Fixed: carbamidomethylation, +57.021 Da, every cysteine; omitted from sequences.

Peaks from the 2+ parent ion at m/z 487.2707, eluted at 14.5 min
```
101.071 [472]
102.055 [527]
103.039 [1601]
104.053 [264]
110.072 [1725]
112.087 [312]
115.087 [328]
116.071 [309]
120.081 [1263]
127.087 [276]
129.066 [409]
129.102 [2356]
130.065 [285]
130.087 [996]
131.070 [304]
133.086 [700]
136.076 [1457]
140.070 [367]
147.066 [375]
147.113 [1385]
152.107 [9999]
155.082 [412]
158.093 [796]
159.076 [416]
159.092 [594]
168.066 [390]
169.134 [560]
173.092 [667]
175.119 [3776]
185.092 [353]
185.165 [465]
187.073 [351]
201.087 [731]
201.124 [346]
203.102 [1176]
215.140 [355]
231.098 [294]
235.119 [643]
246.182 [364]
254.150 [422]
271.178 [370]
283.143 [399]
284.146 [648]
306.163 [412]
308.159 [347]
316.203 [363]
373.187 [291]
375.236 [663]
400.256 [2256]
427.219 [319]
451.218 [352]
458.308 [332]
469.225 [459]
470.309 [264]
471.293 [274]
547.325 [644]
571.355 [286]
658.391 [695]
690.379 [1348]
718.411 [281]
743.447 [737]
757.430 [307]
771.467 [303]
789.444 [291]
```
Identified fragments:
  147.113 y1 +K
  246.182 y2 +V
  400.256 y4 +PG
  547.325 y5 +F
  743.447 y6 +K(cr)
  231.098 b2 +TE
  427.219 b3 +K(cr)
  129.102 y1-H2O
  130.087 y1-NH3
  203.102 a2
  102.055 immonium E
  120.081 immonium F
Interpretation: TEK(cr)FPGVK
P(correct): 99%
Precursor error: -1.2 ppm
Matched intensity: 24%
Bond coverage: 5 of 7
Protein match: Uncharacterized protein YfeD (yfeD, P27238)
Location: 35-42
Protein's organism: Escherichia coli
Observed mass: 972.527 Da

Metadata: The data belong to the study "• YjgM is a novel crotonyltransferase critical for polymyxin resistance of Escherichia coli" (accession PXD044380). Species of origin: Escherichia coli. The proteins had been digested by trypsin. The instrument was Q Exactive, and the fragmentation method was HCD.